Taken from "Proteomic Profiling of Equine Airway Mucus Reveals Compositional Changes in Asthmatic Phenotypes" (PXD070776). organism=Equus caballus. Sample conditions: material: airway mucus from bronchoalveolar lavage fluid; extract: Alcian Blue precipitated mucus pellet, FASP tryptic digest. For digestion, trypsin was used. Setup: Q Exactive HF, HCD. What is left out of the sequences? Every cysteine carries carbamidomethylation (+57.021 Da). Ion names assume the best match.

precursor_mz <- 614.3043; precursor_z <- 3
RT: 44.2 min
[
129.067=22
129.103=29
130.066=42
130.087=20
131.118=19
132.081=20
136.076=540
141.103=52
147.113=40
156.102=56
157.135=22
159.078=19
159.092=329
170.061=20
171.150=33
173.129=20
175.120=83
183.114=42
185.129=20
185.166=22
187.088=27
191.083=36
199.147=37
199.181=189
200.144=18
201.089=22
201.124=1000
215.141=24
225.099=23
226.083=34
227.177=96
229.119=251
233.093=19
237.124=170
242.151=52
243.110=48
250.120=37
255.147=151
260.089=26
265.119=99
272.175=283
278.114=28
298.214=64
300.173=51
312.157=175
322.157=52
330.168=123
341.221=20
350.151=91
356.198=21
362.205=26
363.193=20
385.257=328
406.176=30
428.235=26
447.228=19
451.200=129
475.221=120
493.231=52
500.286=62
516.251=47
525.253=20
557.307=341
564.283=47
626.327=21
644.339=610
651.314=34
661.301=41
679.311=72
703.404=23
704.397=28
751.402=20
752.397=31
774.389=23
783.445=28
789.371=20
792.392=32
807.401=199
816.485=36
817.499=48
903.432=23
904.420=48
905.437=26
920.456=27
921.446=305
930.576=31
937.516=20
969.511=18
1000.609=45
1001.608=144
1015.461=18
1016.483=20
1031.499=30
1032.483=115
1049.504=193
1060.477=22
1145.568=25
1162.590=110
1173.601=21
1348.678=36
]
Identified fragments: y1 at 175.120, y2 at 272.175, y3 at 385.257, y4 at 500.286, y5 at 557.307, y6 at 644.339, y7 at 807.401, y8 at 921.446, y9 at 1049.504, y9^2 at 525.253, y10 at 1162.590, y11 at 1348.678, b2 at 229.119, b3 at 330.168, b4 at 493.231, b5 at 679.311, b6 at 792.392, b7 at 920.456, y2-NH3 at 255.147, y6-H2O at 626.327, y8-NH3 at 904.420, y9-H2O at 1031.499, y9-NH3 at 1032.483, y9-H2O^2 at 516.251, y10-NH3 at 1145.568, b3-H2O at 312.157, b4-H2O at 475.221, b5-H2O at 661.301, b6-H2O at 774.389, b7-NH3 at 903.432, b8-H2O at 1016.483, a2 at 201.124, a5 at 651.314, internal IT at 215.141, internal TY-CO at 237.124, internal IQ at 242.151, internal QN at 243.110, internal NY-CO at 250.120, internal SGD at 260.089, internal TY at 265.119, internal NY at 278.114, internal WI at 300.173, internal YW-CO at 322.157, internal YW at 350.151, internal QNY at 406.176, internal WIQ at 428.235, internal TYW at 451.200, internal ITYW at 564.283, imm. Y at 136.076, imm. W at 159.092
Candidate sequences:
1) DITYWIQNYSGDLPR (high, 99%)
Modified residues: none
Chemical formula: C84H121N21O26
Precursor error: +6.5 ppm
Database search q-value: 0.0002
Residues whose order the peaks leave open: D1-I2
Probably mixed in: LIALLEVLSQK (2+, m/z 613.89): y1 at 147.113, b2 at 227.177, b3 at 298.214, y3 at 362.205, y6 at 703.404, y7 at 816.485, y9 at 1000.609